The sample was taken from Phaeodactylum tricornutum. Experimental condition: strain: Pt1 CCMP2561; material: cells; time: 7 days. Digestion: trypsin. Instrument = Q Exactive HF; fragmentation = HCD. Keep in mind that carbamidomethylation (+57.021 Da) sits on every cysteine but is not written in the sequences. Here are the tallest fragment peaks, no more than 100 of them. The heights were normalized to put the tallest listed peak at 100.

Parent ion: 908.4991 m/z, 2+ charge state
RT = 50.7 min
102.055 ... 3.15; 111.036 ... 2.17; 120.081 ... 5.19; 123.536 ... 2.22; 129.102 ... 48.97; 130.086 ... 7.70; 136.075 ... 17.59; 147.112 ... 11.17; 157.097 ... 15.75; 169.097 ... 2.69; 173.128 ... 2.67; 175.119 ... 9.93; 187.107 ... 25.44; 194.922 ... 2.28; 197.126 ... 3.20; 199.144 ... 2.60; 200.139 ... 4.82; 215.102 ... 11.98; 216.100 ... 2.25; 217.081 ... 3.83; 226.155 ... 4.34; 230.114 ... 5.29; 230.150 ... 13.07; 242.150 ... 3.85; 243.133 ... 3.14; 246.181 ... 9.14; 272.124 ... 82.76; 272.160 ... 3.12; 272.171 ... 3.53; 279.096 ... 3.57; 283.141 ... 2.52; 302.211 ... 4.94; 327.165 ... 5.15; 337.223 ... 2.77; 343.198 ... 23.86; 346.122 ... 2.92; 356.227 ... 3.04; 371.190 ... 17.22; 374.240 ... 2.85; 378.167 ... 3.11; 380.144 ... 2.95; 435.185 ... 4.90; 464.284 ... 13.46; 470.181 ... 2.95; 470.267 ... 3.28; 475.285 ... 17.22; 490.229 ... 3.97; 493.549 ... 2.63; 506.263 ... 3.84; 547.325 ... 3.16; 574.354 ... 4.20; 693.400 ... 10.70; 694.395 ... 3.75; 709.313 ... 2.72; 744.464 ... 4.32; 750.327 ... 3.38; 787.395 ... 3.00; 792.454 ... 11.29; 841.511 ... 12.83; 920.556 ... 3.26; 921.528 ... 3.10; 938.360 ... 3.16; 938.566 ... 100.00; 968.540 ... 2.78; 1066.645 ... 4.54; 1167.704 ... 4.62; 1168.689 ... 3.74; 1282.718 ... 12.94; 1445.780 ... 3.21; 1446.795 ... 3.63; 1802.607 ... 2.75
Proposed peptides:
- GVDVYDTKPPGLVTQVK, 0.99
Mods: none; Molecular formula: C82H134N20O26; Calculated mass: 1814.9778 Da; Mass error: +3.2 ppm; Backbone bonds with an ion: 14 of 16; From protein: ABC transporter domain-containing protein (PTTT1_LOCUS159, A0A8J9TC08); Residues: 298-314; Taxon: Phaeodactylum tricornutum; Order not fixed by the main ion series: G1-V2, G11-L12
Assignments: {"129.102": "a2", "130.086": "y1-NH3", "136.075": "imm Y", "147.112": "y1", "157.097": "b2", "187.107": "internal-VD-CO", "215.102": "internal-VD", "217.081": "internal-DT", "226.155": "internal-KP", "230.114": "internal-TQ", "230.150": "internal-TK", "246.181": "y2", "272.124": "b3", "279.096": "internal-YD", "343.198": "a4", "356.227": "y3-H2O", "371.190": "b4", "374.240": "y3", "378.167": "internal-DVY", "380.144": "internal-YDT", "464.284": "internal-PPGLV", "475.285": "y4", "574.354": "y5", "744.464": "y7", "750.327": "b7", "841.511": "y8", "920.556": "y9-H2O", "921.528": "y9-NH3", "938.566": "y9", "1066.645": "y10", "1167.704": "y11", "1282.718": "y12", "1445.780": "y13", "1446.795": "y13 isotope"}